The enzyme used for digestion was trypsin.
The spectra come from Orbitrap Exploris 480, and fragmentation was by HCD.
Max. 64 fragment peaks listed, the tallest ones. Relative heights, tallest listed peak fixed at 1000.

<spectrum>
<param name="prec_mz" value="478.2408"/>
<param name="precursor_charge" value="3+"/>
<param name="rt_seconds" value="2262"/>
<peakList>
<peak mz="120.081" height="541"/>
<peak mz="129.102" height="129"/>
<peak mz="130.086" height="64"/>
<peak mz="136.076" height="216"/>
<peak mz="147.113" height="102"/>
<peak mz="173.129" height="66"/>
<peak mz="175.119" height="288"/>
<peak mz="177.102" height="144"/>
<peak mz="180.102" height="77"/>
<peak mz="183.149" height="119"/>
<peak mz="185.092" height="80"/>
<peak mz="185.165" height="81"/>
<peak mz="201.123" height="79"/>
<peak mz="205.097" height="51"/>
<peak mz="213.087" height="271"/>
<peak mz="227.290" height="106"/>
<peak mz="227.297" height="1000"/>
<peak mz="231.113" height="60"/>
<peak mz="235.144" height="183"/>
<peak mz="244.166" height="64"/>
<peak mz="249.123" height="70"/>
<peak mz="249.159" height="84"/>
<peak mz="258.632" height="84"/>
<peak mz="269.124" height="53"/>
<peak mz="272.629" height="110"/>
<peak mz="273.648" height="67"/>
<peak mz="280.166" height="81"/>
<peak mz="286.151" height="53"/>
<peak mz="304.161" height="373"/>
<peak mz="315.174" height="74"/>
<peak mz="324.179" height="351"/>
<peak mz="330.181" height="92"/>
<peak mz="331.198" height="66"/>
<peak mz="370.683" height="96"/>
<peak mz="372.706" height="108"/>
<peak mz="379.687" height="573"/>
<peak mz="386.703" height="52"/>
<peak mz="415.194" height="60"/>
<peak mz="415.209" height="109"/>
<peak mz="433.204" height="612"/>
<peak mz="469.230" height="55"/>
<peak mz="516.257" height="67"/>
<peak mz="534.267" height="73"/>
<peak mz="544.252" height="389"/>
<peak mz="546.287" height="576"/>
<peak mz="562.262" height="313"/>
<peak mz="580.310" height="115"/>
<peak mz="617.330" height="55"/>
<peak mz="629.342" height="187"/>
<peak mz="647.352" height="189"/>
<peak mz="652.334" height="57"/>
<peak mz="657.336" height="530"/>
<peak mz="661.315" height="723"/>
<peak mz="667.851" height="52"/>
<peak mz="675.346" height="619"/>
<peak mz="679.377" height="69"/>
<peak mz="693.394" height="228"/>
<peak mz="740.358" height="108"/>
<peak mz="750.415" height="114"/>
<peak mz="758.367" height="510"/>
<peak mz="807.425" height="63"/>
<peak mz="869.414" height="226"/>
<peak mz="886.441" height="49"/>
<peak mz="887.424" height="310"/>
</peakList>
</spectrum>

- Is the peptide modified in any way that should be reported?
  Yes, namely deamidation on N7.

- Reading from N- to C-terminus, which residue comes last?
  Arginine (R).

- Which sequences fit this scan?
  - EFRELPN[+0.9840]IEER (almost certain, 99%)

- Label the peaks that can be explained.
  661.315 is y5, 675.346 is b5, 433.204 is y3, 546.287 is y4, 379.687 is y6++, 120.081 is imm F, 657.336 is b5-H2O, 758.367 is y6, 544.252 is b4-H2O, 304.161 is y2, 562.262 is b4, 887.424 is b7, 175.119 is y1, 213.087 is internal PN[+0.9840], 869.414 is b7-H2O, 647.352 is a5, 272.629 is b4-H2O++, 415.209 is b3-H2O, 740.358 is y6-H2O, 370.683 is y6-H2O++, 185.092 is internal PN[+0.9840]-CO, 534.267 is a4, 249.123 is a2, 273.648 is y4++, 415.194 is y3-H2O, 652.334 is y10++, 286.151 is y2-H2O, 386.703 is b6++